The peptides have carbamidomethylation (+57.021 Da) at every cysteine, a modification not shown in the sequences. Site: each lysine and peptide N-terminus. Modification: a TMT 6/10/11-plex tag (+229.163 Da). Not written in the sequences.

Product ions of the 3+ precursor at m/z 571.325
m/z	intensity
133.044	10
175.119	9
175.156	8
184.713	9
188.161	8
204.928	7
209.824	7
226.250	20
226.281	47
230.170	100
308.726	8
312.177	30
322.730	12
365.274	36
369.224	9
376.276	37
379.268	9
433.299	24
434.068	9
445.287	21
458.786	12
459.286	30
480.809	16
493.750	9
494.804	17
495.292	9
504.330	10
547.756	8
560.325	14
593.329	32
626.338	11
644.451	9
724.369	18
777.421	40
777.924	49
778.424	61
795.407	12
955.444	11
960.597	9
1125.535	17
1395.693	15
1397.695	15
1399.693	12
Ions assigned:
ion	m/z
y1	376.28
y2	433.30
y3	593.33
y4	724.37
y5	795.41
y6	955.44
y8	1125.54
b2	644.45
b2^2+	322.73
b3^2+	379.27
b4^2+	459.29
b5^2+	494.80
b6^2+	560.33
C(cam) immonium	133.04
intact tag	230.17
ID: KGICAMCGK
Match confidence: 99%
Modified residues: only the fixed ones
Elemental formula: C64[13C]12H133N16[15N]3O18S3
Calculated monoisotopic mass: 1710.9552 Da
Explained intensity: 41%
Backbone bonds with an ion: 8 of 8
Protein match: Cysteine-rich PDZ-binding protein (CRIPT, Q9P021)
Residues: 80-88
Residues the ladder does not order: none

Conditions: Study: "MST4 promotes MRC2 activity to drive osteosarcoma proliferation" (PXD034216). The sample was taken from Homo sapiens. The sample: strain: SaOS-2; material: osteosarcoma cells; tmt mix: MST4 overexpression and empty vector control, three replicates each. Peptides were produced with trypsin as the protease. The measurements used Orbitrap Fusion as the mass spectrometer and HCD for fragmentation.